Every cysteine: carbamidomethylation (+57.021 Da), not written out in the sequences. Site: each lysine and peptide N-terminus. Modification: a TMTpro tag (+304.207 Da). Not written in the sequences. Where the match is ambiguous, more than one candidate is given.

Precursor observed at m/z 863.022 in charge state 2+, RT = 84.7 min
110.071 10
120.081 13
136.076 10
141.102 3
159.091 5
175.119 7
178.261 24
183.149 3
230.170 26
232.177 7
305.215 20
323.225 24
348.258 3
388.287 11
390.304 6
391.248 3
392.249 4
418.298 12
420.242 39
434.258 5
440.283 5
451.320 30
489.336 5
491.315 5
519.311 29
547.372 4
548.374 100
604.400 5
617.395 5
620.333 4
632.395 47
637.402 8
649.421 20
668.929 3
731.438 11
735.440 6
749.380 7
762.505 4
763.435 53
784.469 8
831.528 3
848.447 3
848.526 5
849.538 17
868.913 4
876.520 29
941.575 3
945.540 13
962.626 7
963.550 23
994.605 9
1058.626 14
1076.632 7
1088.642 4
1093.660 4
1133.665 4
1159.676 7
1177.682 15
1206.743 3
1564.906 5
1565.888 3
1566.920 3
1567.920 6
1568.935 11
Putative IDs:
1. DVLMISLTPK | 90%
Formula: C66[13C]14H139N13[15N]4O21S
Bonds covered: 9 of 9
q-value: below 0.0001
Marked peaks: 451.320 [y1], 548.374 [y2], 649.421 [y3], 762.505 [y4], 849.538 [y5], 962.626 [y6], 1093.660 [y7], 1206.743 [y8], 420.242 [b1], 519.311 [b2], 632.395 [b3], 763.435 [b4], 876.520 [b5], 963.550 [b6], 1076.632 [b7], 1177.682 [b8], 831.528 [y5-H2O], 945.540 [b6-H2O], 1058.626 [b7-H2O], 1159.676 [b8-H2O], 392.249 [a1], 491.315 [a2], 604.400 [a3], 735.440 [a4], 848.526 [a5], 305.215 [cleaved tag]

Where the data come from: Species sampled: Mus musculus. Experimental condition: material: heart. Proteins were cut into peptides with trypsin. Acquisition: HCD on Orbitrap Fusion Lumos.